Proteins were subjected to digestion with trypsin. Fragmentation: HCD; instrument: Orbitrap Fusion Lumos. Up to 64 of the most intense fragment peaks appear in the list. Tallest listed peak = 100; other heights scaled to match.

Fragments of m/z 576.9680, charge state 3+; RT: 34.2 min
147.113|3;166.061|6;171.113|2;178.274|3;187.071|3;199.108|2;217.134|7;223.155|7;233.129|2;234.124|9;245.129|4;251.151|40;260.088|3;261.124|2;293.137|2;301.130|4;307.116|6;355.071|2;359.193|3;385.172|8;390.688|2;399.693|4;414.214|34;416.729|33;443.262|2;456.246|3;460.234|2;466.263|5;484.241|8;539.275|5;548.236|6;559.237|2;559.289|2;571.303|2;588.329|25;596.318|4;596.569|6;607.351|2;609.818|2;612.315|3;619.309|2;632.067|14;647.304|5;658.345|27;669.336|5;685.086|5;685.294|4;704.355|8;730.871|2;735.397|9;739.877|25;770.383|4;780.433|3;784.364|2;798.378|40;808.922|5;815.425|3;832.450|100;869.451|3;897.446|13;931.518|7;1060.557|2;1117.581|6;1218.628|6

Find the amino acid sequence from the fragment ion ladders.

Precursor m/z 576.9680 at 3+ works out to 1727.882 Da neutral mass.

y ions, from the C-terminus, starting at water plus a proton (19.018):
y1 147.113: +128.095 = K
y? 588.329: +441.216 = a gap, left open
y? 735.397: +147.068 = F
y? 832.450: +97.053 = P
y? 931.518: +99.068 = V
y? 1060.557: +129.039 = E
y? 1117.581: +57.024 = G
y? 1218.628: +101.047 = T
Subtracting the last y ion from MH+: 510.26 = a gap, left open

From the N-terminus, the b series, with one proton (1.007) as its origin:
b2 251.151: +250.144 = possibly H + L/I (order not shown)
b3 414.214: +163.063 = Y
b5 612.315: +198.101 = possibly P + T (order not shown)
b6 669.336: +57.021 = G
b7 798.378: +129.042 = E
b8 897.446: +99.068 = V

Joining the ladders at b 414.214 and y 1218.628: 97.05 = P

Combined: {250.144}YPTGEVPF{441.216}K. These steps give only the mass of each gap.

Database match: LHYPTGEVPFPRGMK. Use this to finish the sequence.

250.144 = LH (calculated 250.143)
441.216 = PRGM (calculated 441.216)
Whole peptide: calculated 1727.882 Da, measured 1727.882.

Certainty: very strong
Fragment annotation: 147.113: y1, 588.329: y5, 735.397: y6, 832.450: y7, 416.729: y7++, 931.518: y8, 466.263: y8++, 1060.557: y9, 1117.581: y10, 559.289: y10++, 1218.628: y11, 609.818: y11++, 658.345: y12++, 739.877: y13++, 539.275: y14+++, 251.151: b2, 414.214: b3, 612.315: b5, 669.336: b6, 798.378: b7, 399.693: b7++, 897.446: b8, 261.124: y2-NH3, 815.425: y7-NH3, 730.871: y13-H2O++, 390.688: b7-H2O++, 223.155: a2, 770.383: a7, 869.451: a8, 171.113: int. PT-CO, 187.071: int. GE, 199.108: int. PT, 217.134: int. PF-CO, 245.129: int. PF, 301.130: int. HY, 385.172: int. PTGE, 484.241: int. PTGEV